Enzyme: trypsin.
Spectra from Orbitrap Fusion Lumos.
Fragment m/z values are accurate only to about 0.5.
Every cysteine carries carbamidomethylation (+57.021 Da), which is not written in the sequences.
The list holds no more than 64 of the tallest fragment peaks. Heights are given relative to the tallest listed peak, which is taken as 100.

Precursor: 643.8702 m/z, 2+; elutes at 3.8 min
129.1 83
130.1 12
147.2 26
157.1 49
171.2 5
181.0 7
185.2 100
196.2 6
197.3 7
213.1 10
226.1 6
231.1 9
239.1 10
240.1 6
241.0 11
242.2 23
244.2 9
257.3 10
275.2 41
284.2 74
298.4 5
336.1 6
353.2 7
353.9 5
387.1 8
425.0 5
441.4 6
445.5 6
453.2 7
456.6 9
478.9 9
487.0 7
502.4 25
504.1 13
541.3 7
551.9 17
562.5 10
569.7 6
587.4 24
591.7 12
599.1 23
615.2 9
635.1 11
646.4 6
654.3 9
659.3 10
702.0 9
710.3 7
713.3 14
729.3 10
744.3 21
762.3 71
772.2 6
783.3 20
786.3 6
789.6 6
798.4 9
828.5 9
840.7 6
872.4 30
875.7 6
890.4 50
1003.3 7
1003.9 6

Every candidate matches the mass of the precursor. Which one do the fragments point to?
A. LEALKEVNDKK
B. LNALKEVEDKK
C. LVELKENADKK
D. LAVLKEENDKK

LAVLKEENDKK, listed as D. The counts of b and y ions that match are 6 for A, 4 for B, 4 for C and 14 for D.

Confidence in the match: very high
Marked peaks:
129.1  y(1)-H2O
147.2  y(1)
157.1  a(2)
185.2  b(2)
257.3  y(2)-H2O
275.2  y(2)
284.2  b(3)
502.4  y(8)(2+)
504.1  y(4)
551.9  y(9)(2+)
587.4  y(10)(2+)
635.1  parent-H2O(2+)
654.3  b(6)
744.3  y(6)-H2O
762.3  y(6)
783.3  b(7)
890.4  y(7)